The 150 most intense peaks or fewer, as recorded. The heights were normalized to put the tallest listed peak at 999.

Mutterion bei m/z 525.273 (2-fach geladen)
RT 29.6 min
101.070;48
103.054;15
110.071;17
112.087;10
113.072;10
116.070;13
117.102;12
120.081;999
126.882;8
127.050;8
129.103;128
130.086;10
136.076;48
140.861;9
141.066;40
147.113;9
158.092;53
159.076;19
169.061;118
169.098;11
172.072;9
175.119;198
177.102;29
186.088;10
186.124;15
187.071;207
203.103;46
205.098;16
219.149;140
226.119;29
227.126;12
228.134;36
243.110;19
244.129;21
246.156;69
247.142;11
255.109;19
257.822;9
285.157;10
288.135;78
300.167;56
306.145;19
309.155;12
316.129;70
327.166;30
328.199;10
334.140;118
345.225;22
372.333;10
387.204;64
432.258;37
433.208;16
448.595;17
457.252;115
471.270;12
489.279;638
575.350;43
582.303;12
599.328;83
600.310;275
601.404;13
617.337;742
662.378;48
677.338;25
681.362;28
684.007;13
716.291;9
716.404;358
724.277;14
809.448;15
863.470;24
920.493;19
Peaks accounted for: {"175.12": "y1 +R", "246.16": "y2 +A", "345.23": "y3 +V", "432.26": "y4 +S", "489.28": "y5 +G", "617.34": "y6 +Q", "716.40": "y7 +V", "863.47": "y8 +F", "920.49": "y9 +G", "187.07": "b2 +EG", "334.14": "b3 +F", "433.21": "b4 +V", "158.09": "y1-NH3", "328.20": "y3-NH3", "471.27": "y5-H2O", "599.33": "y6-H2O", "600.31": "y6-NH3", "300.17": "y6-H2O^2", "169.06": "b2-H2O", "316.13": "b3-H2O", "159.08": "a2", "306.15": "a3", "177.10": "int. GF-CO", "186.09": "int. QG", "205.10": "int. GF", "219.15": "int. FV-CO", "226.12": "int. GSV-H2O", "228.13": "int. VQ", "244.13": "int. GSV", "247.14": "int. FV", "285.16": "int. VQG", "101.07": "imm. Q", "112.09": "imm. R-NH3", "120.08": "imm. F"}
Peptide matches:
#1 EGFVQGSVAR: confident
Modified residues: none
Formula: C45H72N14O15
Cleavages seen: 9 of 9
Protein match: SPFH domain-containing protein (TPE_0013, S6A2A9)
Location: 281-290
Observed mass: 1048.531 Da

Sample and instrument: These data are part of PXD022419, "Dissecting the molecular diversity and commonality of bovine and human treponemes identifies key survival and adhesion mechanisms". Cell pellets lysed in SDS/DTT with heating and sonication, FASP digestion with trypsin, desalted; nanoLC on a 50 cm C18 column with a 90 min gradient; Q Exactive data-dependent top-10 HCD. Sample conditions: organism: Treponema pedis; material: cell pellet. The protease here was trypsin. The mass spectrometer used for acquisition was Q Exactive.